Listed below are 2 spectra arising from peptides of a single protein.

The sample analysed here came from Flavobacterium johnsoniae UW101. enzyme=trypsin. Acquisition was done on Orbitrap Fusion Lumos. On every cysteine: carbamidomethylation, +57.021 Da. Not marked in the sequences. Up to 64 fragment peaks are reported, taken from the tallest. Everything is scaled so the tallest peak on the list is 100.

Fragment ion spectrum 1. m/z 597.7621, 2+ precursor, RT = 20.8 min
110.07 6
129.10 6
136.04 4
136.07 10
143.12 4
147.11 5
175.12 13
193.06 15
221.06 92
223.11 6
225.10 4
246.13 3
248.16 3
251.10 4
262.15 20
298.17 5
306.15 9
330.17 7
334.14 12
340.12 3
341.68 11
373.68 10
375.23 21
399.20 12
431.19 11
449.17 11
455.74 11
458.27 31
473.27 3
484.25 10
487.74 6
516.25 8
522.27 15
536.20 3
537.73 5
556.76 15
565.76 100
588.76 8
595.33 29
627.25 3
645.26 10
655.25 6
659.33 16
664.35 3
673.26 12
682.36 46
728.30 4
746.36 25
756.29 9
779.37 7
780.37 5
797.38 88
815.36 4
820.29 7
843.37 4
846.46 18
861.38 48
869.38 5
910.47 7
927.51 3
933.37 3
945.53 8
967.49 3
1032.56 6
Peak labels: 175.12 [y1] | 262.15 [y2] | 375.23 [y3] | 522.27 [y4] | 659.33 [y5] | 330.17 [y5^2+] | 746.36 [y6] | 373.68 [y6^2+] | 861.38 [y7] | 431.19 [y7^2+] | 487.74 [y8^2+] | 516.25 [y9^2+] | 221.06 [b2] | 334.14 [b3] | 449.17 [b4] | 536.20 [b5] | 673.26 [b6] | 820.29 [b7] | 933.37 [b8] | 458.27 [y4-CH4SO] | 595.33 [y5-CH4SO] | 298.17 [y5-CH4SO^2+] | 682.36 [y6-CH4SO] | 341.68 [y6-CH4SO^2+] | 797.38 [y7-CH4SO] | 843.37 [y7-H2O] | 399.20 [y7-CH4SO^2+] | 910.47 [y8-CH4SO] | 455.74 [y8-CH4SO^2+] | 967.49 [y9-CH4SO] | 484.25 [y9-CH4SO^2+] | 655.25 [b6-H2O] | 756.29 [b7-CH4SO] | 869.38 [b8-CH4SO] | 136.04 [a1] | 193.06 [a2] | 306.15 [a3] | 645.26 [a6] | 565.76 [p-CH4SO^2+] | 588.76 [p-H2O^2+] | 225.10 [internal SH] | 340.12 [internal DSH] | 110.07 [imm. H]
Likeliest peptide: M[Dioxidation]GIDSHM[Oxidation]ISR
Certainty: fairly confident
Other possibilities: none in contention

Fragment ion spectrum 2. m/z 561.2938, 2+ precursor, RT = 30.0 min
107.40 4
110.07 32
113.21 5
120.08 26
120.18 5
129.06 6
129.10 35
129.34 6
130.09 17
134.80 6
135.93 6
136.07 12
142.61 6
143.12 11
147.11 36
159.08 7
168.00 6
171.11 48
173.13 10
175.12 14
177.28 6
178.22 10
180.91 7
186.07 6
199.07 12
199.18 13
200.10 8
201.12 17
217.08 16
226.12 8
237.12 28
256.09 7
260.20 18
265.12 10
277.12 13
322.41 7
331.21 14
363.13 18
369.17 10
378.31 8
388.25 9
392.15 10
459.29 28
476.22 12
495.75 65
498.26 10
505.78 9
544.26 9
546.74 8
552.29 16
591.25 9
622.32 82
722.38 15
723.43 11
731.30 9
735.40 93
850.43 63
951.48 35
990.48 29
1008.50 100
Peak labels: 147.11 [y1] | 260.20 [y2] | 388.25 [y3] | 459.29 [y4] | 622.32 [y5] | 735.40 [y6] | 850.43 [y7] | 951.48 [y8] | 1008.50 [y9] | 171.11 [b2] | 129.10 [y1-H2O] | 130.09 [y1-NH3] | 990.48 [y9-H2O] | 495.75 [y9-H2O^2+] | 369.17 [b4-H2O] | 143.12 [a2] | 552.29 [p-H2O^2+] | 159.08 [internal GT] | 199.07 [internal TD-H2O] | 200.10 [internal AQ] | 217.08 [internal TD] | 277.12 [internal LM[Dioxidation]] | 363.13 [internal M[Dioxidation]AQ] | 392.15 [internal DLM[Dioxidation]] | 476.22 [internal LM[Dioxidation]AQ]
Likeliest peptide: LGTDLM[Dioxidation]AQLK
Certainty: fairly confident
Other possibilities: none in contention

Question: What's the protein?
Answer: PfkB domain protein (Fjoh_4043, A5FCM4).

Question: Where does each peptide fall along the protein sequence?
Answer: MGIDSHMISR (41-50), LGTDLMAQLK (56-65).

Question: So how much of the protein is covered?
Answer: 20 of 303 residues (7%).